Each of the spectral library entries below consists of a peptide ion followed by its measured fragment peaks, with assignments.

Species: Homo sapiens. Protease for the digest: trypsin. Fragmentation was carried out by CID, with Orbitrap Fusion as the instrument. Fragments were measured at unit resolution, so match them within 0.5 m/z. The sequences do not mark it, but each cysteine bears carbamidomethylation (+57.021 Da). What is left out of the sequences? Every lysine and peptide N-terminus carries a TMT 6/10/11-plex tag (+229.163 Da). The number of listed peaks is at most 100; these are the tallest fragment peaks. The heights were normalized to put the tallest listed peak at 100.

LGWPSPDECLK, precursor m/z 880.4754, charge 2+
343.3	10	b1
376.2	16	y1
400.3	17	b2
558.3	31	a3
586.3	40	b3
587.4	6	b3 isotope
642.7	6	?
649.3	12	y3
699.4	13	?
712.9	12	?
734.8	14	?
742.2	7	?
743.3	17	?
767.0	8	?
770.3	26	b5
778.5	48	y4
781.1	6	?
796.8	10	?
800.9	9	?
803.0	10	?
804.3	8	?
809.6	8	?
810.9	6	?
812.1	7	?
813.8	11	?
816.4	11	?
821.1	9	?
822.2	6	?
827.8	33	?
830.8	8	?
831.7	10	?
833.1	9	?
834.7	8	?
836.1	19	?
837.5	8	?
838.9	11	?
839.8	11	?
841.0	7	?
841.8	11	?
844.4	19	?
845.5	23	?
846.5	9	?
847.9	49	?
849.3	16	b6-H2O
850.1	13	?
851.0	9	?
853.8	100	?
855.5	15	?
857.1	7	?
858.4	34	?
859.6	55	?
861.0	11	?
862.1	30	?
862.9	28	?
864.0	50	?
865.2	33	?
866.2	12	?
866.8	13	?
867.6	8	b6
868.5	45	?
870.3	13	?
871.6	28	parent-H2O 2+
901.8	7	?
917.4	7	?
927.3	8	?
929.9	10	?
944.1	7	?
949.7	8	?
951.6	7	?
954.5	6	?
964.1	8	?
982.3	20	b7
986.1	6	?
990.3	18	y6
1004.1	7	?
1043.7	6	?
1048.4	7	?
1058.4	7	?
1059.3	8	y7-H2O
1060.2	6	y7-H2O isotope
1061.1	7	?
1069.4	8	?
1077.2	7	?
1111.2	7	?
1120.8	9	?
1126.5	8	?
1154.4	12	?
1155.3	7	?
1156.3	9	?
1173.5	6	?
1174.3	75	y8
1175.4	20	y8 isotope
1384.6	9	b10
1417.6	17	y10
1530.7	7	?
1601.9	9	?
1602.8	9	?
1604.0	9	?
1604.9	7	?
1605.9	9	?
How sure: firm, 99%